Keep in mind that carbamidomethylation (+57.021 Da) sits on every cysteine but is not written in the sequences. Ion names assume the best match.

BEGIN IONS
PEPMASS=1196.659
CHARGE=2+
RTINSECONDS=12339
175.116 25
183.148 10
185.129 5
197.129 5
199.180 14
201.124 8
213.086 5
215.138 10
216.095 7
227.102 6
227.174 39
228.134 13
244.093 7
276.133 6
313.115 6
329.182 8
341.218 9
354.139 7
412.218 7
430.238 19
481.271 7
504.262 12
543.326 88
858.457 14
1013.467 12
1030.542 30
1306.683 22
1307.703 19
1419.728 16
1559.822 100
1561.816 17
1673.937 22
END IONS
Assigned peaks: {"175.12": "y1 +R", "430.24": "y4 +PSA", "543.33": "y5 +L", "858.46": "y8 +LSD", "1030.54": "y10 +TA", "1306.68": "y12 +YL", "227.17": "b2 +IL", "412.22": "y4-H2O", "1559.82": "y15-CH4SO", "199.18": "a2", "215.14": "int TI", "216.10": "int NT", "228.13": "int LN"}
Match: ILLNTTIGM[Oxidation]IYLTALSDLPSAR
Match confidence: 0.90
Lower-ranked matches: none found
Mods: oxidation on M9
Molecular formula: C107H182N26O33S
Calculated monoisotopic mass: 2391.3083 Da
Protein: 26S proteasome non-ATPase regulatory subunit 13 (C4QP66)
Measured neutral mass: 2391.303 Da
Residues the ladder does not order: L3-I10, Y11-L12, T13-A14, L15-D17, P19-A21

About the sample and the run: The analysed material came from Schistosoma mansoni. Sample conditions: material: male head; time: adult, 45 days after mouse infection; sex: male. Peptides were generated by digestion with trypsin.